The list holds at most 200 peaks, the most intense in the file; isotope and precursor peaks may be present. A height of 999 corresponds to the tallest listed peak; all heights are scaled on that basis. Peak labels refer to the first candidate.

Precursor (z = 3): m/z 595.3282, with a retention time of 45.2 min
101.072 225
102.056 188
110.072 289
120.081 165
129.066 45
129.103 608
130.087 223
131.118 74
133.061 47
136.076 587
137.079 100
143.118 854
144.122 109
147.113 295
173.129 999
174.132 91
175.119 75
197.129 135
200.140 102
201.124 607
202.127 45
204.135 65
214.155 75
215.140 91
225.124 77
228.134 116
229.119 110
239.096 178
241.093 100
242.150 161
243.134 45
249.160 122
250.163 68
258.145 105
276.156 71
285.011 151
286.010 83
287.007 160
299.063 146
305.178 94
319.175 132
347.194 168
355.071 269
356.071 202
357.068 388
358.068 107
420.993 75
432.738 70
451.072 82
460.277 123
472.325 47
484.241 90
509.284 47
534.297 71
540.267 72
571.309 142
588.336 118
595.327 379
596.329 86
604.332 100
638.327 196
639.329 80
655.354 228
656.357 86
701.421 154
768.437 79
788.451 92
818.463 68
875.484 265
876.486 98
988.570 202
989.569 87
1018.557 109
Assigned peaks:
147.113 y(1) +K
276.156 y(2) +E
347.194 y(3) +A
460.277 y(4) +L
588.336 y(5) +Q
701.421 y(6) +L
788.451 y(7) +S
242.150 b(2) +QL
655.354 b(5) +RQE
768.437 b(6) +L
129.103 y(1)-18
130.087 y(1)-17
258.145 y(2)-18
571.309 y(5)-17
225.124 b(2)-17
509.284 b(4)-17
638.327 b(5)-17
319.175 b(5)-18(2+)
432.738 b(7)-18(2+)
101.072 a(1)
214.155 a(2)
595.327 parent(3+)
102.056 imm E
639.329 b(5)-17+i
656.357 b(5)+i
Proposed peptide: QLRQELNNSLQLAEK, high
Mods: none; Elemental formula: C75H130N24O26; Mass error: +2.2 ppm; Explained intensity: 33%; Bond coverage: 10 of 14; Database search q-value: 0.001; Termini: one end was not made by the enzyme

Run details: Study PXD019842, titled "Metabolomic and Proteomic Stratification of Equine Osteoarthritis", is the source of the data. The biological source of the sample is Equus caballus. Sample details: material: synovial fluid; extract: ProteoMiner depleted. Proteins were proteolysed with trypsin. The measurements were made on Q Exactive.